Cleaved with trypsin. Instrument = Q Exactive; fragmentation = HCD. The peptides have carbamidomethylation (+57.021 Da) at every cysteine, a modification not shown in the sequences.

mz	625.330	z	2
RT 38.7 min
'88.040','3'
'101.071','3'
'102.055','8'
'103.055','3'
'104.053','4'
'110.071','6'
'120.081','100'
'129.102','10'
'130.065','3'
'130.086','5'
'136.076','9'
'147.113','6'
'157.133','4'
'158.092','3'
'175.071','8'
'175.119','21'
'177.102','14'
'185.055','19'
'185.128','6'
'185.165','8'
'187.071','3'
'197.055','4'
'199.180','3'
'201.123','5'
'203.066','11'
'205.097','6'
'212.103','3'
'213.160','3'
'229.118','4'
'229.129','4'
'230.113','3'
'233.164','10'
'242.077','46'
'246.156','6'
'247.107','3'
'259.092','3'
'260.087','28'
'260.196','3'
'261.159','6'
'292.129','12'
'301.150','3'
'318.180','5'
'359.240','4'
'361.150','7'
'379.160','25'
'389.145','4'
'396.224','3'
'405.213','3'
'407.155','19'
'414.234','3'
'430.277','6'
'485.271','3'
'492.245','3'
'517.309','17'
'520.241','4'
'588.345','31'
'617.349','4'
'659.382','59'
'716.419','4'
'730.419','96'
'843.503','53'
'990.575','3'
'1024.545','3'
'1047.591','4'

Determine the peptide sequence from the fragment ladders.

The precursor's neutral mass is 1248.645 Da, given m/z 625.330 and charge 2+.

y series (read from the C-terminus; start 19.018, water plus a proton):
y1 175.119: +156.101 = R
y2 246.156: +71.037 = A
y3 359.240: +113.084 = L/I
y4 430.277: +71.037 = A
y5 517.309: +87.032 = S
y6 588.345: +71.036 = A
y7 659.382: +71.037 = A
y8 730.419: +71.037 = A
y9 843.503: +113.084 = L/I
y10 990.575: +147.072 = F
y11 1047.591: +57.016 = G
From the last y ion to the intact peptide (MH+): 202.06 = maybe A + M, or D + S; order not shown

b series, reading in from the N-terminus, initial value a proton (1.007):
b2 203.066: +202.059 = maybe A + M, or D + S; order not shown
b3 260.087: +57.021 = G
b4 407.155: +147.068 = F
b5 520.241: +113.086 = L/I

These steps get as far as {202.059}GFLAAASALAR, leaving the gaps open. L is written for L/I.

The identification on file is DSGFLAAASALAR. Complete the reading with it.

202.059 Da is DS, whose residues add up to 202.059.
Its calculated mass is 1248.646 Da, and the precursor gives 1248.645.

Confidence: 0.99
Fragment matches:
88.040: a1
120.081: imm. F
157.133: int. LA-CO
158.092: y1-NH3
175.071: a2
175.119: y1
177.102: int. GF-CO
185.055: b2-H2O
185.128: int. LA
203.066: b2
205.097: int. GF
212.103: int. AAS-H2O
229.129: y2-NH3
230.113: int. AAS
233.164: int. FL-CO
242.077: b3-H2O
246.156: y2
260.087: b3
261.159: int. FL
292.129: int. SGF
301.150: int. AAAS
318.180: int. GFL
359.240: y3
379.160: a4
389.145: b4-H2O
405.213: int. SGFL
407.155: b4
430.277: y4
492.245: a5
517.309: y5
520.241: b5
588.345: y6
659.382: y7
730.419: y8
843.503: y9
990.575: y10
1047.591: y11